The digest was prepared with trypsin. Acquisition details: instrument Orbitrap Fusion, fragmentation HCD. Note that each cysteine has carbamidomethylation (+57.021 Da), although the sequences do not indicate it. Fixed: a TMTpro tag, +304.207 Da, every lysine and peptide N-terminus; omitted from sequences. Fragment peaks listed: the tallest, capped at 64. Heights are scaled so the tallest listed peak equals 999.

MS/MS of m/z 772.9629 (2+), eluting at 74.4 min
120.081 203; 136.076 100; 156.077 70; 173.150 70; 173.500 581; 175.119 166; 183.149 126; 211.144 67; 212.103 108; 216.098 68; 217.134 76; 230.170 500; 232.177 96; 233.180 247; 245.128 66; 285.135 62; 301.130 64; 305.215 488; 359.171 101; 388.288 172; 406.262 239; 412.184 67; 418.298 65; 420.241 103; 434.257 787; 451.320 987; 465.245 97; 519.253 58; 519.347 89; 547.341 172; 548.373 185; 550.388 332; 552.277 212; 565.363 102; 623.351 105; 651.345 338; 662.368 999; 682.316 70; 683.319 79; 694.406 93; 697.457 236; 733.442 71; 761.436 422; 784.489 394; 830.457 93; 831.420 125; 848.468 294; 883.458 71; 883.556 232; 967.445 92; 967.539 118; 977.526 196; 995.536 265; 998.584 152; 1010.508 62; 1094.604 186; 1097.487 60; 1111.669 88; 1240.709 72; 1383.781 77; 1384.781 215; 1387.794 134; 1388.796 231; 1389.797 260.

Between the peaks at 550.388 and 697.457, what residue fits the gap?
The step is 147.069; phenylalanine (F) has residue mass 147.068 and matches it.

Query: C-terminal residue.
Lysine, written K.

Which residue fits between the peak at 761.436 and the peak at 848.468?
Measured gap 87.032 versus residue mass 87.032: a match to serine (S).

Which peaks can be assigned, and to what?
{"451.32": "y1", "550.39": "y2", "697.46": "y3", "784.49": "y4", "883.56": "y5", "998.58": "y6", "1111.67": "y7", "434.26": "b1", "547.34": "b2", "662.37": "b3", "761.44": "b4", "848.47": "b5", "995.54": "b6", "1094.60": "b7", "830.46": "b5-H2O", "977.53": "b6-H2O", "406.26": "a1", "519.35": "a2", "733.44": "a4", "967.54": "a6", "120.08": "Imm-F", "305.22": "whole tag"}

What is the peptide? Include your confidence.
EIDVSFVK
Confidence: almost certain
Lower-ranked matches: none

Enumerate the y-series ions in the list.
y1, y2, y3, y4, y5, y6 and y7.